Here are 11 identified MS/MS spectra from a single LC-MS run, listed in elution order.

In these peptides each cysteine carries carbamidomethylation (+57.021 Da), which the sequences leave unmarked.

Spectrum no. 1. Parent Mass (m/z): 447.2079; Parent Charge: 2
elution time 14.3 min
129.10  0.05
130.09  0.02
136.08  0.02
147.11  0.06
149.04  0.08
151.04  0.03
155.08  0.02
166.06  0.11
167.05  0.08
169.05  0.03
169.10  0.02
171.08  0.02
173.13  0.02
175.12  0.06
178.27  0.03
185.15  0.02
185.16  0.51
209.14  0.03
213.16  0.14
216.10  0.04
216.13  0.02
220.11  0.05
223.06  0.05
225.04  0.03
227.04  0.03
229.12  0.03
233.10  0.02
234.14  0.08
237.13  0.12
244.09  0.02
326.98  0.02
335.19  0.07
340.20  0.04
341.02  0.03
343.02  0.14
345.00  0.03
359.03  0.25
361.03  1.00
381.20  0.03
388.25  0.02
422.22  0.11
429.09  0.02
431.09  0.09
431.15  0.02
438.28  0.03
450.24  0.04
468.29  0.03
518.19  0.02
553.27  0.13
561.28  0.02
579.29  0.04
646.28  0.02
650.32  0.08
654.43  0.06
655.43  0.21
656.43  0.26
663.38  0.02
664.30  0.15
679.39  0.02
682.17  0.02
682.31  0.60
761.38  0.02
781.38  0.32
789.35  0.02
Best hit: NEAEFQR, probability 0.90
Ions assigned:
y1	175.12
a2	216.10
b2	244.09
y3	450.24
y4-H2O	561.28
y4	579.29
y5	650.32
Likely interfering peptide: IVEMSTSK/2 at m/z 447.73, with y1 147.11, b2 213.16, y2 234.14, y3 335.19, y4 422.22, y5 553.27, y6 682.31, y7 781.38

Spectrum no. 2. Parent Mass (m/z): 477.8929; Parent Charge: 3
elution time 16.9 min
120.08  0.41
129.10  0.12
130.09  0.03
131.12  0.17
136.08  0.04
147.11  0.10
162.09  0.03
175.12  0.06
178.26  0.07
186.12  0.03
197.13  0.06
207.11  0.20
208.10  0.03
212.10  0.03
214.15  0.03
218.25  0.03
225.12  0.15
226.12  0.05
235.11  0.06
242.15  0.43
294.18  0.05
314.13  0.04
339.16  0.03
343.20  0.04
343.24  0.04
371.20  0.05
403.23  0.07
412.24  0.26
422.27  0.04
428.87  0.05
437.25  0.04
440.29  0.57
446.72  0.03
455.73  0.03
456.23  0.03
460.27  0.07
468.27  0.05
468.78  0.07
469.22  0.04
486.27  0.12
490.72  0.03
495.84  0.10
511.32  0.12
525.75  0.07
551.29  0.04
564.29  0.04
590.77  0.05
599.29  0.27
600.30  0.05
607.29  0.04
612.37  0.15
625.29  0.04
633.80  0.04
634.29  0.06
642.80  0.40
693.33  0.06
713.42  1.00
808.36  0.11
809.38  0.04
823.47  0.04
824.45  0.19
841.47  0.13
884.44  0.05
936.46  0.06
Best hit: FSFNKDETCRK, probability 0.99
Ions assigned:
Imm-F	120.08
y1-H2O	129.10
y1-NH3	130.09
y1	147.11
a2	207.11
b2	235.11
y10+++	428.87
y8++	525.75
y4	564.29
y9-NH3++	590.77
y9++	599.29
b5-NH3	607.29
y10-H2O++	633.80
y10++	642.80
y5	693.33
y6	808.36
y7	936.46
Likely interfering peptide: IQTTAPPVK/2 at m/z 477.78, with b2 242.15, b3 343.20, y4 440.29, y5 511.32, y6 612.37, y7 713.42

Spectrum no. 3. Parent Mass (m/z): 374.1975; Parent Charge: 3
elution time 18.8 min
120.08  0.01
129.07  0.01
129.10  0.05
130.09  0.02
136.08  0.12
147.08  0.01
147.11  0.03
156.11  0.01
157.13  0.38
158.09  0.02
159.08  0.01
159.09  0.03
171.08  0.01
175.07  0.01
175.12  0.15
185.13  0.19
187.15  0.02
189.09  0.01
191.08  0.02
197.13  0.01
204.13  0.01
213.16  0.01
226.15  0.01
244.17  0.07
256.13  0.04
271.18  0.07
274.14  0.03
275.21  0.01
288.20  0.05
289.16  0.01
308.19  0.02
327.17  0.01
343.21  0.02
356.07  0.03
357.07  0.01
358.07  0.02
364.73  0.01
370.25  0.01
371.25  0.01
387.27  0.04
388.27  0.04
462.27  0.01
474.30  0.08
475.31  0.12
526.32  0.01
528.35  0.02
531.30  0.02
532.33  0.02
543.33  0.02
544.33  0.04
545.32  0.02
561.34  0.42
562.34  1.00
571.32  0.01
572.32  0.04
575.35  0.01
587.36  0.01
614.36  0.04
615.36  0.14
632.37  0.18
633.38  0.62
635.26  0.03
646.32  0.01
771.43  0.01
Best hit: YWDQGPVKK, probability 0.90
Ions assigned:
y1-H2O	129.10
y1-NH3	130.09
Imm-Y	136.08
y1	147.11
Imm-W	159.09
y2	275.21
y5	528.35
y7	771.43

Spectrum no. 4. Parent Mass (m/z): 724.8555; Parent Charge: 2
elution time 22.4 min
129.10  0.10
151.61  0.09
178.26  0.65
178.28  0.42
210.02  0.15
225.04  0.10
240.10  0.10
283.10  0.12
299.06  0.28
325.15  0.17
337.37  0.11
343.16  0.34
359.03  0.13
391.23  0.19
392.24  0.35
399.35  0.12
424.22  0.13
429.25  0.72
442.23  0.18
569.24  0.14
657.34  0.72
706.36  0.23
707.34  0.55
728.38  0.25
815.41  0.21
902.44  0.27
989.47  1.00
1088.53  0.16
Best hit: SATTVSSSAPMPAGGK, probability 0.90
Ions assigned:
y1-H2O	129.10
b4-H2O	343.16
y5	429.25
b5-H2O	442.23
y7	657.34
y8	728.38
y9	815.41
y10	902.44
y11	989.47
y12	1088.53

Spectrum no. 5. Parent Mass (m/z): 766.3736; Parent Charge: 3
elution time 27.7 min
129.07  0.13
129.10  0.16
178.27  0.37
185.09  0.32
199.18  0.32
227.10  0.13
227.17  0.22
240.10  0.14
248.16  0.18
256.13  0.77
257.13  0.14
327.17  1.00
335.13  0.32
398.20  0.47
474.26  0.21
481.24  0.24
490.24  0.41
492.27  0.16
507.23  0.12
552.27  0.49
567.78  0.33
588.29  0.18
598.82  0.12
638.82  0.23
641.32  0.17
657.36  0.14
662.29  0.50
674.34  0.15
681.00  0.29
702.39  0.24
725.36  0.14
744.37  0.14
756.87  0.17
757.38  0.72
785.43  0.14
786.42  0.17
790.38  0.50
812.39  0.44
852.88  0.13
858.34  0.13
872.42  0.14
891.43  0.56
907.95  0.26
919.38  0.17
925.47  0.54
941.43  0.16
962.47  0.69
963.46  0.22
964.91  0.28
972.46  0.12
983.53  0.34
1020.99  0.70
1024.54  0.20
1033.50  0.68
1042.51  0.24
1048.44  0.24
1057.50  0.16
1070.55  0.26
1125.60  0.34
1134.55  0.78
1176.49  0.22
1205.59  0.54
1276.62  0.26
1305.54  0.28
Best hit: AGQPEAGDGTTEISPTGAAGPEKR, probability 0.90
Ions assigned:
b2	129.07
b3-NH3	240.10
b3	257.13
y10++	492.27
y6	657.36
y21+++	681.00
y8	785.43
y16++	786.42
y18++	872.42
y19++	907.95
y20-H2O++	963.46
y20++	972.46
y10	983.53
y21++	1020.99
y11	1070.55

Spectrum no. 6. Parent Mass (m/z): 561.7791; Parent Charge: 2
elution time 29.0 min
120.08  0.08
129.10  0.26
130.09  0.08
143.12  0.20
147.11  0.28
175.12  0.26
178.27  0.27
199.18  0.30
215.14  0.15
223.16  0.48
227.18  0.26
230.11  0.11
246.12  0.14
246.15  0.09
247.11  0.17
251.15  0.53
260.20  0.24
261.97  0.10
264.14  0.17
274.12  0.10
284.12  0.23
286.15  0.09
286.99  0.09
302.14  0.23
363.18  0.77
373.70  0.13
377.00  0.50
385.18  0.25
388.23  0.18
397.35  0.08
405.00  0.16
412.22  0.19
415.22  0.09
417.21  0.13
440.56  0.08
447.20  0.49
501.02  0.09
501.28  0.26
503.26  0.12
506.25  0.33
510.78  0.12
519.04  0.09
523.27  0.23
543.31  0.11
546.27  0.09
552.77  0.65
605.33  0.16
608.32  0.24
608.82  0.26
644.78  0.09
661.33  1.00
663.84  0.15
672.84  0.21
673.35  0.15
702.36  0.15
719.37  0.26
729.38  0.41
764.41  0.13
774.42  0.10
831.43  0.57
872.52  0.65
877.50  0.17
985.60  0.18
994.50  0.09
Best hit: QYGITGDNVR, probability 0.99
Ions assigned:
y1	175.12
a2	264.14
b2-H2O	274.12
y3	388.23
y4	503.26
p-H2O++	552.77
y6	661.33
y7	774.42
y8	831.43
y9	994.50

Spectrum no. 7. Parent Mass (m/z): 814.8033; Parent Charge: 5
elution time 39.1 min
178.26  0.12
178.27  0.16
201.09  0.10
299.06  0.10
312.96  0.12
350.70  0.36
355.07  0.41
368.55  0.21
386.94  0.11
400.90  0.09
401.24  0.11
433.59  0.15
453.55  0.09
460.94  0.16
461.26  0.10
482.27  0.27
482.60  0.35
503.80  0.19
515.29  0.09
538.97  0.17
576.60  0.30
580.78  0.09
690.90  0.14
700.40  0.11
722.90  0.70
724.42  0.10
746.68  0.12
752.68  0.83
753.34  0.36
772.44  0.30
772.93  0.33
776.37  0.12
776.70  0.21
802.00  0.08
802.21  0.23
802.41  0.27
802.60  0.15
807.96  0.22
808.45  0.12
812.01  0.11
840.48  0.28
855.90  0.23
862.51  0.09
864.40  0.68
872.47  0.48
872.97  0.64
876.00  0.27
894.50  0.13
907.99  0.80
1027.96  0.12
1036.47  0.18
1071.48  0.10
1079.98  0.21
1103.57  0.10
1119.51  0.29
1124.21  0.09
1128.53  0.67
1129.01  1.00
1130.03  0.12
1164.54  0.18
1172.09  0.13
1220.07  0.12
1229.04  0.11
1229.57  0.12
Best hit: FIPRPRPAAPPPM[Oxidation]VAEAPSGGTEPGSEGERAEDSGQRPR, probability 0.90
Ions assigned:
AE internal	201.09
y6++	350.70
b10+++	368.55
b11+++	400.90
b13+++	482.27
b13+++ iso1	482.60
b9++	503.80
b14+++	515.29
b15+++	538.97
y16+++	576.60
y6	700.40
b13++	722.90
y22+++	752.68
b14++	772.44
b14++ iso1	772.93
y23+++	776.37
y23+++ iso1	776.70
p-CH4SO^5	802.00
b15++	807.96
y16-NH3++	855.90
y16++	864.40
b16++	872.47
b16++ iso1	872.97
b17++	907.99
y20-NH3++	1027.96
y20++	1036.47
y21-NH3++	1071.48
y21++	1079.98
y22-H2O++	1119.51
b33+++	1124.21
y22++	1128.53
b23++	1172.09
y24-NH3++	1220.07

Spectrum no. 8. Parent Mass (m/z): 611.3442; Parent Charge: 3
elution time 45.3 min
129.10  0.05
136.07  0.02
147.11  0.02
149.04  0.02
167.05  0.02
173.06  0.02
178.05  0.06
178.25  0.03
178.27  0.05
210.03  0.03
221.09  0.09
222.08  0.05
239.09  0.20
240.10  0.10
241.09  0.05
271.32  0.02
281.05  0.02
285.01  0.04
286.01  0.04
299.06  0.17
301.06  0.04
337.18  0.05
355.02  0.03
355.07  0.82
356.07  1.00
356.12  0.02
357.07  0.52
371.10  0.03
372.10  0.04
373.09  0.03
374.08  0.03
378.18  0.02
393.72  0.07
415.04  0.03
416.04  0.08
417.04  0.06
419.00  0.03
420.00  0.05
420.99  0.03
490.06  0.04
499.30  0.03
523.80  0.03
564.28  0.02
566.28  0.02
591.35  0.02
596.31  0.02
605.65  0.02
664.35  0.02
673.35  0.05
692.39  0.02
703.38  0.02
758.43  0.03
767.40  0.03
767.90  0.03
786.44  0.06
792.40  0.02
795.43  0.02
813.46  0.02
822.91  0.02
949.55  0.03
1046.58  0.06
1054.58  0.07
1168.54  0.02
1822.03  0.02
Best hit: HRPGPGALPSGITPAYLK, probability 0.90
Ions assigned:
y1-H2O	129.10
Imm-Y	136.07
y1	147.11
b7++	337.18
b8++	393.72
y10++	523.80
y5	591.35
b7	673.35
y6	692.39
b8	786.44
y9	949.55
y10	1046.58

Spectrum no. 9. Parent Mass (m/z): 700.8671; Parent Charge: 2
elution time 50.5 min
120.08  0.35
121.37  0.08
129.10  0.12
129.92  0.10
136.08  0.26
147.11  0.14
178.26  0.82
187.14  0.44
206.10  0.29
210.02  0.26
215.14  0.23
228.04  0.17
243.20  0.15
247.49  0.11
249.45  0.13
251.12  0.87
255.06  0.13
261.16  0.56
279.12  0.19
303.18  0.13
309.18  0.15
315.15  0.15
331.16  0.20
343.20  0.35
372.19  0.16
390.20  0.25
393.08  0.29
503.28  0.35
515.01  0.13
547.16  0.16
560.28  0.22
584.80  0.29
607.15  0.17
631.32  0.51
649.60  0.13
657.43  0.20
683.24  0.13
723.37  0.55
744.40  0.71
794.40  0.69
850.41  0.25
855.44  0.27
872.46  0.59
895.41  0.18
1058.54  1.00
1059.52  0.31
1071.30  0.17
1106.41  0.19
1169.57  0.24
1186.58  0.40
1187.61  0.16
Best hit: TLQWQLAQEQR, probability 0.99
Ions assigned:
a2	187.14
b2	215.14
y2	303.18
b3	343.20
y4	560.28
y9-H2O++	584.80
y5	631.32
y6	744.40
y7-NH3	855.44
y7	872.46
y8	1058.54
y9-NH3	1169.57
y9	1186.58

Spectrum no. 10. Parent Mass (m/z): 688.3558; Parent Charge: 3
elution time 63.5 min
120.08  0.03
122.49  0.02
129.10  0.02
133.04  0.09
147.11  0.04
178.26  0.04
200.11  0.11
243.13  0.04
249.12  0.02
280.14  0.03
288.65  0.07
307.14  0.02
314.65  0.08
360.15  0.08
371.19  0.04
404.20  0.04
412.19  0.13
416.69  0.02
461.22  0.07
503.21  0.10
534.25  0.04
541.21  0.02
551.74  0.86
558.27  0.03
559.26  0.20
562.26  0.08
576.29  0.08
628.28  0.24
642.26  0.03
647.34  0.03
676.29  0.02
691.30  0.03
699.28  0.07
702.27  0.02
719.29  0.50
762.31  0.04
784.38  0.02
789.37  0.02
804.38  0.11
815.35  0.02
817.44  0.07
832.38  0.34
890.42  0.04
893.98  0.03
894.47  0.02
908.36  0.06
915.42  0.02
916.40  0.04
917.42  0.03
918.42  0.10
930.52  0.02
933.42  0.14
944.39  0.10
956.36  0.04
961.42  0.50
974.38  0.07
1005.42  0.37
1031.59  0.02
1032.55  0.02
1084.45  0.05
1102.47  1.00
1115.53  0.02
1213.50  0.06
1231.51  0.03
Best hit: EFSGRPQMVTLGLLSDQGK, probability 0.90
Ions assigned:
Imm-F	120.08
y1-H2O	129.10
y1	147.11
a2	249.12
b5-H2O++	280.14
y5	534.25
b10-H2O++	558.27
b5-H2O	559.26
y6	647.34
b7-H2O	784.38
y8	817.44
y17++	893.98
b8-H2O	915.42
b8-NH3	916.40
y9	930.52
b8	933.42
b10-H2O	1115.53

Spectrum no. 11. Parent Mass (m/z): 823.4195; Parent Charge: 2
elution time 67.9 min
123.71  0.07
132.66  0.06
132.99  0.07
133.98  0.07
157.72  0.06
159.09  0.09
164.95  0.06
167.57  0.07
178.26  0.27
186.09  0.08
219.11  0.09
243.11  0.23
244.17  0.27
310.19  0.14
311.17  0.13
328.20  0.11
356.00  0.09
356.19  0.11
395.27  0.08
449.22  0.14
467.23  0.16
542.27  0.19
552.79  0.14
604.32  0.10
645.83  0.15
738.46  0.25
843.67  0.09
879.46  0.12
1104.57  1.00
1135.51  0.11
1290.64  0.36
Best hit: ANGIWPQFQSLQEK, probability 0.90
Ions assigned:
Imm-W	159.09
b2	186.09
b3	243.11
a4	328.20
b4	356.19
b5	542.27
y9++	552.79
y5	604.32
y10++	645.83
y7	879.46
y9	1104.57
y10	1290.64

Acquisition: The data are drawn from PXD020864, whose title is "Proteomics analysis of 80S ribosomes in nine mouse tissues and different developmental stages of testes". Sample organism: Mus musculus. Recorded for this sample: material: testis; time: adult; extract: 80S ribosome (monosome) proteins. Enzymatic digestion was performed using trypsin. Instrument = Orbitrap Fusion Lumos; fragmentation = HCD.